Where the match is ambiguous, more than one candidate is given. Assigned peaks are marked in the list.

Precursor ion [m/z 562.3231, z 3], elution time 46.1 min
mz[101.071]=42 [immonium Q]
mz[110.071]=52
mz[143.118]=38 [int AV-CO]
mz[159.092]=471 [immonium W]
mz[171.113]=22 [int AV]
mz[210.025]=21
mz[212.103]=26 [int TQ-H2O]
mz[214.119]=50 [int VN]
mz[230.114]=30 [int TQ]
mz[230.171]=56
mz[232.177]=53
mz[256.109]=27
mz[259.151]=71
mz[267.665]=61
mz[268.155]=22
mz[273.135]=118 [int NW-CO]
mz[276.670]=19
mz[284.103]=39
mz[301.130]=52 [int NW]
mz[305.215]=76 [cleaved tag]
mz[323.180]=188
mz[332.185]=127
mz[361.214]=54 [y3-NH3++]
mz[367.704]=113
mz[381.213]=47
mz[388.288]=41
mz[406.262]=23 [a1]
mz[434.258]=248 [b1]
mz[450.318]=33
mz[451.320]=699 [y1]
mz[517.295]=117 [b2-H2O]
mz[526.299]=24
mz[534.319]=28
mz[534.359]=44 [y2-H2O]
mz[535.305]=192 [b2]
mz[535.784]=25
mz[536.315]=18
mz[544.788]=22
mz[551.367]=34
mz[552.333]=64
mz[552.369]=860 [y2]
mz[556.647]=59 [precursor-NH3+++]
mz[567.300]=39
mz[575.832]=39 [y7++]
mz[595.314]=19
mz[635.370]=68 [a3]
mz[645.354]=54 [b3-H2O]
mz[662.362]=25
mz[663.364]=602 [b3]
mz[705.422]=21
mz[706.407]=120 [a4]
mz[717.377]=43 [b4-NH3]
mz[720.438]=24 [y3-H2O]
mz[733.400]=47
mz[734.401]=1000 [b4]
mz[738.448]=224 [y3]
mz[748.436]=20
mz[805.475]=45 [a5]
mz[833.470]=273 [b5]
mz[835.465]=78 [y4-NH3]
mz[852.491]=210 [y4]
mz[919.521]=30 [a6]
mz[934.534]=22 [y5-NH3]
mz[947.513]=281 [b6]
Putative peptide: (tmtpro)-ETQAVNWTK(tmtpro) [0.99]
PTMs: a TMTpro tag on the N-terminus and a TMTpro tag on K9; Chemical formula: C63[13C]14H123N15[15N]4O22; Precursor mass error: +2.0 ppm; Cleavages seen: 8 of 8; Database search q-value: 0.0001; Protein: Titin (Ttn, A2ASS6); Location: 21317-21325; Precursor neutral mass: 1683.947 Da; Order not fixed by the main ion series: none

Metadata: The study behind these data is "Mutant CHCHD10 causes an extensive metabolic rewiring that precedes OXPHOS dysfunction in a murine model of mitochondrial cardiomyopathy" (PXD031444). Source species: Mus musculus. Sample details: material: heart. The proteins had been digested by trypsin. Fragmentation by HCD; spectra measured on Orbitrap Fusion Lumos.